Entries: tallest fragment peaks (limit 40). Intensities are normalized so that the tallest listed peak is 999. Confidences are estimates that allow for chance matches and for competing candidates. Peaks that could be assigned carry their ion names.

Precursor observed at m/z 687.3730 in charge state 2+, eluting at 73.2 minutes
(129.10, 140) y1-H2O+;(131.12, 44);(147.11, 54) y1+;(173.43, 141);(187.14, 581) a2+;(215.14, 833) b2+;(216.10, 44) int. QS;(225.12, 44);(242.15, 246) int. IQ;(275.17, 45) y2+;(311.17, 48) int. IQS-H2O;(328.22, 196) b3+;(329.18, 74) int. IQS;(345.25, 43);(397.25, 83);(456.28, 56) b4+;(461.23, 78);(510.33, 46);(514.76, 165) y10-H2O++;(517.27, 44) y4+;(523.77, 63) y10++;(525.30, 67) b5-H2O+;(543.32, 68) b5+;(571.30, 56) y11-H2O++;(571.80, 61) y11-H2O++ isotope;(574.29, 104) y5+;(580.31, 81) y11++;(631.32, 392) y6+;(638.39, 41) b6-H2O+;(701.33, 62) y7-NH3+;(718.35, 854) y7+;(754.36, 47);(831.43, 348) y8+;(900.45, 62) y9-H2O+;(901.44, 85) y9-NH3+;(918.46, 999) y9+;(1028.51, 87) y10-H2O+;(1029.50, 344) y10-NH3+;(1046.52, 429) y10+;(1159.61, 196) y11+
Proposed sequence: TLIQSLSGGNQQK (firm)
PTMs: none
Theoretical neutral mass: 1372.7310 Da
Explained intensity: 93%
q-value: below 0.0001
Neutral mass: 1372.731 Da
Order taken from the database: T1-L2, N10-Q11

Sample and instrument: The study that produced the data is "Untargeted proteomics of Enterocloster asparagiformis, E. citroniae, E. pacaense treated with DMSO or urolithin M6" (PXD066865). Conditions of this sample: material: cell lysate; treatment: vehicle (DMSO); time: 4 h. Proteolytic enzyme: trypsin. The peptides were measured on Orbitrap Fusion.